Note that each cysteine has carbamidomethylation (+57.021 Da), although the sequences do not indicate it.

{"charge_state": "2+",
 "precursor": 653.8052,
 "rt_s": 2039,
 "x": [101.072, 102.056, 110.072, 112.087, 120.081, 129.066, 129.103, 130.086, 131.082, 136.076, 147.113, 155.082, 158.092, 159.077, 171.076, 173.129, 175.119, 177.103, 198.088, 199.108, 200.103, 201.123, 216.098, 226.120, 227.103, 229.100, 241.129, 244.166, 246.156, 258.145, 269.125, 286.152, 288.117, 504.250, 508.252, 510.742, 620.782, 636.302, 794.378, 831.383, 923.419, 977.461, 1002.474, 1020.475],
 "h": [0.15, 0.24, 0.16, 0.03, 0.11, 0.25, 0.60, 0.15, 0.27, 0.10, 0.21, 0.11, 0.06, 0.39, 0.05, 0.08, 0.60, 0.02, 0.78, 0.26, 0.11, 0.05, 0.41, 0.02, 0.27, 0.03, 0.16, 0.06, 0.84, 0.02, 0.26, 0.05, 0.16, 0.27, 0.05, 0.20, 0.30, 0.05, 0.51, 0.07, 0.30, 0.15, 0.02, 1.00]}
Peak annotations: a2 at 101.072; imm(E) at 102.056; imm(R-NH3) at 112.087; imm(F) at 120.081; b2 at 129.066; internal SA-CO at 131.082; y1-NH3 at 158.092; internal SA at 159.077; y1 at 175.119; b3-H2O at 198.088; internal PE-CO at 199.108; b3 at 216.098; internal PE at 227.103; y2 at 246.156; b4-H2O at 269.125; internal EGT at 288.117; y4 at 508.252; y9^2 at 510.742; y7 at 794.378; y8 at 923.419; y9-H2O at 1002.474; y9 at 1020.475
Top hit: AGSAPEGTQFDAR [99%]
PTMs: none | Chemical formula: C54H83N17O21 | Mass error: +0.7 ppm | Bond coverage: 8 of 12 | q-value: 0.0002 | Precursor neutral mass: 1305.596 Da | Order taken from the database: A1-G2, G7-Q9, F10-D11

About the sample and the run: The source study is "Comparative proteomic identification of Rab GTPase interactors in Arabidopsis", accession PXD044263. The specimen is from Arabidopsis thaliana. Conditions of this sample: strain: Col-0; material: roots; treatment: naphthyl acetic acid; dose: 5 µM; time: 3 days after treatment (17 days growth); medium: 0.3x Murashige and Skoog, 1% sucrose, liquid; extract: anti-GFP co-immunoprecipitation of crosslinked microsomes. The digestion used trypsin. Spectra from Q Exactive.